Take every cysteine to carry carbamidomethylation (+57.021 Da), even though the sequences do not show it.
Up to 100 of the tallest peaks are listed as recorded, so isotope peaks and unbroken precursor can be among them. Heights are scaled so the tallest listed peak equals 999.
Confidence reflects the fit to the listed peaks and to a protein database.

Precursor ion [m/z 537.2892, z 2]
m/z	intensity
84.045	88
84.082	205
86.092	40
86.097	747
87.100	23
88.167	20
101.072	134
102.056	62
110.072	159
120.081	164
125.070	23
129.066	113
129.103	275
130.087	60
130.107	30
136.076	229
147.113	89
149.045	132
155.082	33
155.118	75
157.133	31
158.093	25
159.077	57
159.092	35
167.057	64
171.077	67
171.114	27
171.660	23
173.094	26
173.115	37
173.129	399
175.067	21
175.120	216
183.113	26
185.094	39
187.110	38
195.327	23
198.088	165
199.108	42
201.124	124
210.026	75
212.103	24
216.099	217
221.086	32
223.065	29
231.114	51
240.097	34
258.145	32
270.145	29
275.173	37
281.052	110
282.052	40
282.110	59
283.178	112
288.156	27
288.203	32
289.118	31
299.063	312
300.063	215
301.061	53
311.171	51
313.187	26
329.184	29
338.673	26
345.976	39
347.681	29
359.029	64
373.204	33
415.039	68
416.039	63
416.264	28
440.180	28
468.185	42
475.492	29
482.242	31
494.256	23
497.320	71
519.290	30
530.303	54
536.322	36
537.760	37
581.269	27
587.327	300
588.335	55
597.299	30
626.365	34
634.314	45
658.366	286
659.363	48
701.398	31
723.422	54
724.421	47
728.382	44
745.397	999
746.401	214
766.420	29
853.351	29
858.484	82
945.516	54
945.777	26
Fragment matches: 175.120 y1, 288.203 y2, 416.264 y3, 530.303 y4, 587.327 y5, 658.366 y6, 745.397 y7, 373.204 y7++, 858.484 y8, 945.516 y9, 129.066 b2, 216.099 b3, 329.184 b4, 158.093 y1-NH3, 198.088 b3-H2O, 311.171 b4-H2O, 101.072 a2, 159.077 internal AS, 173.129 internal SI-CO, 183.113 internal SI-H2O, 201.124 internal SI, 270.145 internal SIS-H2O, 288.156 internal SIS, 84.045 immonium Q-NH3, 86.097 immonium L/I, 87.100 immonium L/I M+1, 588.335 y5 M+1, 659.363 y6 M+1, 746.401 y7 M+1
Peptide candidates:
1) GASISAGNQLR (confidence 99%)
Molecular formula: C43H76N16O16 | Precursor error: +1.2 ppm | Explained intensity: 52% | Cleavages seen: 9 of 10 | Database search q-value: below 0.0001 | Protein's organism: Gibberella zeae

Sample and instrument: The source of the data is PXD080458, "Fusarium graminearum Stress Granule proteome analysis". Biological source: Fusarium graminearum. Stress granule-enriched fraction separated by SDS-PAGE; bands excised and trypsin digested; EASY-nLC-1000 with PepMap C18, 90 min gradient; Q Exactive, positive mode, data-dependent top-10 HCD. Conditions of this sample: extract: stress granule-enriched fraction. The proteins underwent trypsin digestion. Recorded on Q Exactive.